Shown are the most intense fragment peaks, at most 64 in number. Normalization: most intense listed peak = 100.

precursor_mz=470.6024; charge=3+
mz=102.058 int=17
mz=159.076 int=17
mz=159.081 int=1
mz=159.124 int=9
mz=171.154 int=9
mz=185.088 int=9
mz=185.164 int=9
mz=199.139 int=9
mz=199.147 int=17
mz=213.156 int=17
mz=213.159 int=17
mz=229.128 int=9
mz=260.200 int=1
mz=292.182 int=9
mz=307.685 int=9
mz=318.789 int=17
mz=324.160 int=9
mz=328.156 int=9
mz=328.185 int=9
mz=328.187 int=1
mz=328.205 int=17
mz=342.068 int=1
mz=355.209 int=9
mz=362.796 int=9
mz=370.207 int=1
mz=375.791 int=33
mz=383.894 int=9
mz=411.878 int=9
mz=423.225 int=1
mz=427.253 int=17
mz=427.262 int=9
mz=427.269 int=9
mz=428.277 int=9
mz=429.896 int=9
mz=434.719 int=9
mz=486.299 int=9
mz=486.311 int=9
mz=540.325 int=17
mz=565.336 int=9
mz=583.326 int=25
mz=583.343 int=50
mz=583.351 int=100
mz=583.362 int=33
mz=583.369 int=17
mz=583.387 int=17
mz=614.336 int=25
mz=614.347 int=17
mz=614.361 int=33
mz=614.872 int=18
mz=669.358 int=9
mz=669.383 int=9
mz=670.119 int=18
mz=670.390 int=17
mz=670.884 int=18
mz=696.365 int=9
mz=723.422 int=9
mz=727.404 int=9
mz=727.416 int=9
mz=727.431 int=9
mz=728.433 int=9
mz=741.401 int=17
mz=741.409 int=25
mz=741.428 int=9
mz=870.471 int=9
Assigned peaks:
- y2, 260.200
- y4, 486.299
- y5, 583.343
- y5++, 292.182
- y6, 670.390
- y7, 741.409
- y8, 870.471
- b2, 199.147
- b3, 328.187
- b4, 427.253
- b5, 540.325
- b6, 669.383
- y5-H2O, 565.336
- y7-H2O, 723.422
- a2, 171.154
- internal PPE, 324.160
- Imm-E, 102.058
Proposed sequence: VVEVIEASPPEIK
Estimated confidence: 99%
Modified residues: none
Share of listed intensity explained: 25%
Bonds covered: 9 of 12
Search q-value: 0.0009
Source protein: Salt stress root protein RS1 (QYE76_051595, A0AAD8SS65)
Residues: 53-65
Taxon: Lolium multiflorum
Residues whose order the peaks leave open: P10-E11, I12-K13

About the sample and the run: The origin of the sample is Lolium multiflorum. The peptides come from proteins digested with trypsin. Which instrument? TripleTOF 6600.